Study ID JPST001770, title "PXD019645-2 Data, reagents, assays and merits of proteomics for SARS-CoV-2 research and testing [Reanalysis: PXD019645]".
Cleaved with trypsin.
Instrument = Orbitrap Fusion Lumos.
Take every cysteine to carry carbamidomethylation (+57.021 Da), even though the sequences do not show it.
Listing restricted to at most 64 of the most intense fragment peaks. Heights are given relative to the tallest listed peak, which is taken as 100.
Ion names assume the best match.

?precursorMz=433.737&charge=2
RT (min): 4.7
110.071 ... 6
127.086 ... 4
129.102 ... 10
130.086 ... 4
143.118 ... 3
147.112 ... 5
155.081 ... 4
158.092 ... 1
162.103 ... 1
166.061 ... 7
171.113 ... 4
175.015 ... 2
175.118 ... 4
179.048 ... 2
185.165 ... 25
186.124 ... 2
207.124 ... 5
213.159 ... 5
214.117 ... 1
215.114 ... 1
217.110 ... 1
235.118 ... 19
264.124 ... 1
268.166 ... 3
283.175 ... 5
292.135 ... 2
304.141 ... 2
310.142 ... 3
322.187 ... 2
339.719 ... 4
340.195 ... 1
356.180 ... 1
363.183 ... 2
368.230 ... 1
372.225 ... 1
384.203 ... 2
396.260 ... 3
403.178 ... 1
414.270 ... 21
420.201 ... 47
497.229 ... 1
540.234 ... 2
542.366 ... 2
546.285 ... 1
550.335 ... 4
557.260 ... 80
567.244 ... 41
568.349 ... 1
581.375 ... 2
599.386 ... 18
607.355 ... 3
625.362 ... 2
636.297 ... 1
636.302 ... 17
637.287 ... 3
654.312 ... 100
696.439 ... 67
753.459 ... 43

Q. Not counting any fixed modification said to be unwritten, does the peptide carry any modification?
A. Nope.

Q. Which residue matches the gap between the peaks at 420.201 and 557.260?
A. That is a gap of 137.059, so it matches histidine (H) (residue mass 137.059).

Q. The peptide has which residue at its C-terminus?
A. R, that is, arginine.

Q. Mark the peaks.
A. H immonium at 110.07, y1-17 at 158.09, y1 at 175.12, a2 at 185.17, internal-PH-28 at 207.12, b2 at 213.16, y2-17 at 215.11, internal-PH at 235.12, y3 at 363.18, y7(2+) at 384.20, y4-17 at 403.18, y4 at 420.20, y5-17 at 540.23, y5 at 557.26, y6-17 at 637.29, y6 at 654.31

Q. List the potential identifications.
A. VLPHGMGR
Confidence in the match: confident

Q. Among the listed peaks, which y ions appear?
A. y1, y3, y4, y5, y6 and y7.